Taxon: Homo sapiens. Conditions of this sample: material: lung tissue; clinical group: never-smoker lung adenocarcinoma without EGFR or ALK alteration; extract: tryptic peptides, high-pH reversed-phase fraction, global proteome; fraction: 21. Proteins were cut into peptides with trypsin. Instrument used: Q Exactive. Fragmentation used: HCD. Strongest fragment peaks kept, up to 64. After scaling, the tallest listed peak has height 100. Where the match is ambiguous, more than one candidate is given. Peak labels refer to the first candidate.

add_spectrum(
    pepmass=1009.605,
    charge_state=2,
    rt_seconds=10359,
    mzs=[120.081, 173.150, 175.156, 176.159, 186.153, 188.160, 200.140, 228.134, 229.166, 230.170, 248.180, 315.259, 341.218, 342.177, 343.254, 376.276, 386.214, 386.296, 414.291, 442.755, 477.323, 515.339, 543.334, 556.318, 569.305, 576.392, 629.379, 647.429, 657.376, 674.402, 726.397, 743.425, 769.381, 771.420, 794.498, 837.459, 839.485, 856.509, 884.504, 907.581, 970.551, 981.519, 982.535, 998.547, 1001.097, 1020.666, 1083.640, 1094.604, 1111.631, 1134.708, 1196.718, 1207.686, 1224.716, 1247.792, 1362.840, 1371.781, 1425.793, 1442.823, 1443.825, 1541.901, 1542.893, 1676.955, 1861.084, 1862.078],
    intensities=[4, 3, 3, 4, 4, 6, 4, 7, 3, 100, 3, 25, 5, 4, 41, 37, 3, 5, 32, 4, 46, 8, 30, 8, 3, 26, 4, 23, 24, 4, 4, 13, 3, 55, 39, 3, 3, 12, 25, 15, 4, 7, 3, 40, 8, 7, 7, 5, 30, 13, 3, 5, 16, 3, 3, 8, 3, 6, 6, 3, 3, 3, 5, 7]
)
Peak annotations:
tag ion	230.170
b5	771.420
y2	477.323
b1	343.254
b7	998.547
y5	794.498
y1	376.276
b2	414.291
b3	543.334
b8	1111.631
y3	576.392
b6	884.504
a1	315.259
b4	657.376
y4	647.429
b9	1224.716
y6	907.581
a5	743.425
y8	1134.708
a6	856.509
precursor-NH3²⁺	1001.097
b10	1371.781
a3	515.339
b7-NH3	981.519
y7	1020.666
internal NI	228.134
a8	1083.640
b11 M+1	1443.825
b11	1442.823
a2	386.296
b8-NH3	1094.604
b9-NH3	1207.686
internal INL	341.218
Imm-F	120.081
a4	629.379
internal NNI	342.177
a7	970.551
internal NI-CO	200.140
y9	1247.792
b12 M+1	1542.893
b11-NH3	1425.793
b12	1541.901
a9	1196.718
Plausible peptides:
- [TMT6plex]-LAENNINLIFAVTK[TMT6plex]: high, 99%
Modified residues: a TMT 6/10/11-plex tag on the N-terminus and a TMT 6/10/11-plex tag on K14
Chemical formula: C87[13C]8H158N20[15N]2O25
Share of listed intensity explained: 90%
Organism: Homo sapiens
Residues the ladder does not order: none